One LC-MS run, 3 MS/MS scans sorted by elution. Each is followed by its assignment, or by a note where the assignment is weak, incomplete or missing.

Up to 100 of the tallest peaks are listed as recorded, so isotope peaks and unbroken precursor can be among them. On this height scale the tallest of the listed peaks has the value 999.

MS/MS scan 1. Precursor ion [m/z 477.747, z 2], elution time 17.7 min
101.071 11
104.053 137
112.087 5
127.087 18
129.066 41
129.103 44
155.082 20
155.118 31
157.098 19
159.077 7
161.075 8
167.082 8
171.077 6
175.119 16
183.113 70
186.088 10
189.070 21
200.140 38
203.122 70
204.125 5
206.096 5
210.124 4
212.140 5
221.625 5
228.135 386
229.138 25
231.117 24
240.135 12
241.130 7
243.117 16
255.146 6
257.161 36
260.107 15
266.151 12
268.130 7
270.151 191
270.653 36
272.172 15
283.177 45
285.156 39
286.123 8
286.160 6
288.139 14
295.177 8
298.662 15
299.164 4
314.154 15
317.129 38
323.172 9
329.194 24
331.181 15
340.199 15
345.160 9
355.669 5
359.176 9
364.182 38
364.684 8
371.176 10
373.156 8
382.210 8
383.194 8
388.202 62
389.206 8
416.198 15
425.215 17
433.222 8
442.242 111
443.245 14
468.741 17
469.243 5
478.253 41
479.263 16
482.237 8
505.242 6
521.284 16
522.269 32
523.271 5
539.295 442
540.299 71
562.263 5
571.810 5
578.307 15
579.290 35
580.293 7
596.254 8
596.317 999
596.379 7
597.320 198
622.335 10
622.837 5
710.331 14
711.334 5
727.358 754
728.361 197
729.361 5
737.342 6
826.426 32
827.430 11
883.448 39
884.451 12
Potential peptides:
* AGVMGPP[Oxidation]GPR (more likely than not)
Annotated peaks: y1 175.119, y2 272.172, y3 329.194, y4 442.242, y5 539.295, y5^2 270.151, y6 596.317, y6^2 298.662, y7 727.358, y7^2 364.182, y8 826.426, y9 883.448, b2 129.066, b3 228.135, b4 359.176, b5 416.198, y2-NH3 255.146, y4-NH3 425.215, y5-NH3 522.269, y6-NH3 579.290, y7-NH3 710.331, y7-NH3^2 355.669, b3-H2O 210.124, a2 101.071, a3 200.140, a4 331.181, a5 388.202, prec-H2O^2 468.741, GP-CO internal 127.087, GV-CO internal 129.103, GP internal 155.082, GV internal 157.098, MG-CO internal 161.075, P[Oxidation]G internal 171.077, MG internal 189.070, VM-CO internal 203.122, VM internal 231.117, GPP[Oxidation] internal 268.130, MGP internal 286.123, GVM internal 288.139, GVMG internal 345.160, immonium M 104.053, immonium R-NH3 112.087, VM-CO internal isotope 204.125, b3 isotope 229.138, y5^2 isotope 270.653, y6^2 isotope 299.164, y7^2 isotope 364.684, a5 isotope 389.206, y4 isotope 443.245, prec-H2O^2 isotope 469.243, y5-NH3 isotope 523.271, y5 isotope 540.299, y6-NH3 isotope 580.293, y6 isotope 597.320, y7-NH3 isotope 711.334, y7 isotope 728.361, y7 2nd isotope 729.361, y8 isotope 827.430, y9 isotope 884.451

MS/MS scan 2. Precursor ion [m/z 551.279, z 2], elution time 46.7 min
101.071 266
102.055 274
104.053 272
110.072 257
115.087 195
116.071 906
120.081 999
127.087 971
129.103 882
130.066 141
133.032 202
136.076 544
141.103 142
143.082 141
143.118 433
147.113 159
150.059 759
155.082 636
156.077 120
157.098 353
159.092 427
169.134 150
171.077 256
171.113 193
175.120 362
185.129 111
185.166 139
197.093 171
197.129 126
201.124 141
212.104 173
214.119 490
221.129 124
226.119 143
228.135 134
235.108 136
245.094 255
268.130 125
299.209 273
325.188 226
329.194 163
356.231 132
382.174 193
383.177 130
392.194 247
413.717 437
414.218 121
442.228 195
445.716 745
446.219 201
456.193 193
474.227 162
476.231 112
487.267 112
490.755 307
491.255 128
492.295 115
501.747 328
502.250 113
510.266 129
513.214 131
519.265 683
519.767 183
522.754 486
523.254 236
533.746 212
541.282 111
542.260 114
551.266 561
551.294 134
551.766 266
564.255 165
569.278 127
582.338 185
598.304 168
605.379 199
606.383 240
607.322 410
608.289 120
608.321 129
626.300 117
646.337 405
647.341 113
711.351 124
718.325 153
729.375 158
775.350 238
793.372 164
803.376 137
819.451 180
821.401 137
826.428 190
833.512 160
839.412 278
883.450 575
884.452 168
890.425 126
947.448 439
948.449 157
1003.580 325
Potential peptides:
* GVGLGP[Oxidation]GPMGLM (about even)
* GVGLGPGPM[Oxidation]GLM (less likely)
* GVGLGPGP[Oxidation]MGLM (less likely)
Positional isomers that this scan does not fully resolve.
Protein: Collagen type I alpha 2 chain (COL1A2, A0A8C8XMR9)
Annotated peaks for the leading candidate: y1 150.059, y7 718.325, y8 775.350, b2 157.098, b3 214.119, b10 839.412, b10-H2O 821.401, a2 129.103, immonium M 104.053

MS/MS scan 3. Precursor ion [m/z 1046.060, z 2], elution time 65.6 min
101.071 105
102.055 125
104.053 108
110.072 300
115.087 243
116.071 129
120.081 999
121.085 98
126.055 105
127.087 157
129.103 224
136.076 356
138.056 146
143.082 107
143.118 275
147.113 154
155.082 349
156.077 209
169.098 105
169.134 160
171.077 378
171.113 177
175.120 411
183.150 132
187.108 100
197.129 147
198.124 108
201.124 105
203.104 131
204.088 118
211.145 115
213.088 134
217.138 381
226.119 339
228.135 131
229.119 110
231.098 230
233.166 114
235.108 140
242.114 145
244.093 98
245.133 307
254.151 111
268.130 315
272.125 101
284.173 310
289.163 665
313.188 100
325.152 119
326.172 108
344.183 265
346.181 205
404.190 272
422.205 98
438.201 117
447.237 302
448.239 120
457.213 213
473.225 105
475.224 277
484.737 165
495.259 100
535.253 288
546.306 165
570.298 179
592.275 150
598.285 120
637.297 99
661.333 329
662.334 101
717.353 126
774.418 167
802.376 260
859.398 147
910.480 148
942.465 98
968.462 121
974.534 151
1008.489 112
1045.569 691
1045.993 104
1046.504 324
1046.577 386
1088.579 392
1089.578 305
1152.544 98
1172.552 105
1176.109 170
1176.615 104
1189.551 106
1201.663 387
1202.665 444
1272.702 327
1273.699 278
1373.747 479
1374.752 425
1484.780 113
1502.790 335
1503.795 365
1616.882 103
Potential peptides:
* MLTELETAINSLIDVYHK at M+1 (highly likely)
Theoretical neutral mass: 2089.0765 Da
Annotated peaks: y1 147.113, y2 284.173, y3 447.237, y4 546.306, y5 661.333, y6 774.418, y8 974.534, y9 1088.579, y10 1201.663, y11 1272.702, y12 1373.747, y13 1502.790, b2 245.133, b3 346.181, b4 475.224, b6 717.353, y1-H2O 129.103, y13-H2O 1484.780, b4-H2O 457.213, b5-H2O 570.298, a2 217.138, LTE-H2O internal 326.172, LTE internal 344.183, TELE internal 473.225, immonium E 102.055, immonium M 104.053, immonium H 110.072, immonium Y 136.076, y3 isotope 448.239, y5 isotope 662.334, y9 isotope 1089.578, y10 isotope 1202.665, y11 isotope 1273.699, y12 isotope 1374.752, y13 isotope 1503.795

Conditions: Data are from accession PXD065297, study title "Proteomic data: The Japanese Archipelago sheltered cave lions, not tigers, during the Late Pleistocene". Modern bone powder (20 mg) incubated in 50 mM ammonium bicarbonate at 65 °C, BCA-quantified, 20 µg digested overnight with trypsin, C18 StageTip cleanup; nanoLC C18 15 cm column, 77-min gradient, Orbitrap DDA. The sample: organism: Panthera tigris; material: bone; setting: modern museum specimen; extract: ammonium bicarbonate extraction, trypsin digestion. Protein digestion was performed with trypsin. Spectra from Orbitrap Exploris 480, fragmentation method HCD.